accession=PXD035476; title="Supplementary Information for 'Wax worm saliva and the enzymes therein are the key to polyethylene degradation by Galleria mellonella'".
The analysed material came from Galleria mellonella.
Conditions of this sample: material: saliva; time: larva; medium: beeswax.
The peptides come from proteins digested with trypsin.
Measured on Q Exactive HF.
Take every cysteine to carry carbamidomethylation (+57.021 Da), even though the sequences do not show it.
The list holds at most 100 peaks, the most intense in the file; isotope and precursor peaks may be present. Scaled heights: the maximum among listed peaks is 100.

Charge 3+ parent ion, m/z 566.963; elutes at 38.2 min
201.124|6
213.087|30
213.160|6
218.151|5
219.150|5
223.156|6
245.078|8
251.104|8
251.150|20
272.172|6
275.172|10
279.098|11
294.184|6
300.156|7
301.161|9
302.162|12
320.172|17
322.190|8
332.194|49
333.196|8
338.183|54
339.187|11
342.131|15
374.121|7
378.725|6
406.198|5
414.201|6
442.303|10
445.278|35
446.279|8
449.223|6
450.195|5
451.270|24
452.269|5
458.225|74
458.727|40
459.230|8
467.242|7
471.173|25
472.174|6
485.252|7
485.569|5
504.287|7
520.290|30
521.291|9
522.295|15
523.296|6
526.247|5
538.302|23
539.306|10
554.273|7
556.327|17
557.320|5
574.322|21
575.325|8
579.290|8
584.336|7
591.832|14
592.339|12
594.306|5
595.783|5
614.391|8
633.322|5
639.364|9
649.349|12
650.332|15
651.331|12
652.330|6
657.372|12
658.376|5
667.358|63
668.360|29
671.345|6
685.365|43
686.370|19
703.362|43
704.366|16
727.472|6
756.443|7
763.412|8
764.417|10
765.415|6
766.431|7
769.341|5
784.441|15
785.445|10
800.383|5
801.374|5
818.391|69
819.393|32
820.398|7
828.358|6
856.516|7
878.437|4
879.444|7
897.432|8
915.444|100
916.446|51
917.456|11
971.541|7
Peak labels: y9 915.444 | y9^2 458.225 | y8 818.391 | b6-H2O 667.358 | b3 338.183 | y9 M+1 916.446 | y4 332.194 | y7 703.362 | b6 685.365 | y9^2 M+1 458.727 | y5 445.278 | y8 M+1 819.393 | int PD 213.087 | b5-H2O 520.290 | b6-H2O M+1 668.360 | int PDEE 471.173 | b4 451.270 | b5 538.302 | y6 574.322 | int HL 251.150 | b6 M+1 686.370 | b3-H2O 320.172 | y7 M+1 704.366 | b7 784.441 | int PDE 342.131 | a6 657.372 | y9 M+2 917.456 | b3 M+1 339.187 | y3 275.172 | b7 M+1 785.445 | b5 M+1 539.306 | b5-H2O M+1 521.291 | y5 M+1 446.279 | y9^2 M+2 459.230 | y9-H2O 897.432 | y4 M+1 333.196 | int DE 245.078 | y6 M+1 575.325 | b10-H2O^2 554.273 | b7-H2O 766.431 | int HLSF 485.252 | int EIG 300.156 | a7 756.443 | int DEE 374.121 | y8 M+2 820.398 | int HL-CO 223.156 | y9-H2O^2 449.223 | int PDEE M+1 472.174 | b2 201.124 | y8-H2O 800.383 | y2 218.151 | b4 M+1 452.269 | a6 M+1 658.376
Hits:
#1 TVHLSFVPDEEIGGAK (firm)
Modified residues: none; Chemical formula: C76H119N19O25; Cleavages seen: 13 of 15; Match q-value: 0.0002; Species: Galleria mellonella; Measured neutral mass: 1697.867 Da; Order taken from the database: T1-V2, A15-K16